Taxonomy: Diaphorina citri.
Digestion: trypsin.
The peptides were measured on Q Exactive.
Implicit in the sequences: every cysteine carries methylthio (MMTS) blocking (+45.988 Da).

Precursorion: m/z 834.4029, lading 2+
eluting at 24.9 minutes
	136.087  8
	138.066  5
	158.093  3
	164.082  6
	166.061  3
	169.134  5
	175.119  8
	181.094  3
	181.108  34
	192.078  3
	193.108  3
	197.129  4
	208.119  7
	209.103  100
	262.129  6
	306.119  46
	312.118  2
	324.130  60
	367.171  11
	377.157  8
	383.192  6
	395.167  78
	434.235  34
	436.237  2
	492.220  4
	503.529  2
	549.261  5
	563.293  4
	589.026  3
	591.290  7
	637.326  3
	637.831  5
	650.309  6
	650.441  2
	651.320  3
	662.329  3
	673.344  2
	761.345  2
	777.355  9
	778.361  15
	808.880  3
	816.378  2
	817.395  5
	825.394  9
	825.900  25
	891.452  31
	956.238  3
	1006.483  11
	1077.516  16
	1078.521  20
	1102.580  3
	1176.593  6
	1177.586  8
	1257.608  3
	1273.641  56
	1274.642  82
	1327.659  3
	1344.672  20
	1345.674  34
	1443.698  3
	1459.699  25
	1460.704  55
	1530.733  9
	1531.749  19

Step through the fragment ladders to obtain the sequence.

Precursor m/z 834.4029 at 2+ works out to 1666.791 Da neutral mass.

y series, C-terminal residue first, counted from water plus a proton (19.018):
y1 175.119: +156.101 = R
y? 434.235: +259.116 = a gap that may be K + M, or M + Q (this step gives no order)
y? 549.261: +115.026 = D
y? 650.309: +101.048 = T
y? 778.361: +128.052 = Q
y? 891.452: +113.091 = L/I
y? 1006.483: +115.031 = D
y? 1077.516: +71.033 = A
y? 1176.593: +99.077 = V
y? 1273.641: +97.048 = P
y? 1344.672: +71.031 = A
y? 1459.699: +115.027 = D
y? 1530.733: +71.034 = A
Mass difference, last y ion to MH+: 137.07 = H

b series, read from the N-terminus, beginning at a proton (1.007):
b2 209.103: +208.096 = a gap that may be A + H (this step gives no order)
b3 324.130: +115.027 = D
b4 395.167: +71.037 = A
b5 492.220: +97.053 = P
b6 591.290: +99.070 = V
b7 662.329: +71.039 = A
b8 777.355: +115.026 = D

These steps get as far as HADAPVADLQTD<gap 259.116>R, leaving the gaps open. Mass does not tell L from I, so L stands for either.

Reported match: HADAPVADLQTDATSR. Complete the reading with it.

ATS accounts for the 259.116 gap (calc. 259.117).
The peptide's calculated mass is 1666.791 Da.

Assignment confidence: 0.99
Identified fragments:
  158.093 y1-17
  169.134 PV-28 internal
  175.119 y1
  181.108 a2
  197.129 PV internal
  209.103 b2
  306.119 b3-18
  324.130 b3
  367.171 a4
  377.157 b4-18
  383.192 DAPV internal
  395.167 b4
  434.235 y4
  492.220 b5
  549.261 y5
  563.293 a6
  591.290 b6
  637.326 y12(2+)
  650.309 y6
  662.329 b7
  761.345 y7-17
  777.355 b8
  778.361 y7
  825.394 p-18(2+)
  825.900 p-17(2+)
  891.452 y8
  1006.483 y9
  1077.516 y10
  1078.521 y10+i
  1176.593 y11
  1177.586 y11+i
  1273.641 y12
  1274.642 y12+i
  1327.659 y13-17
  1344.672 y13
  1459.699 y14
  1530.733 y15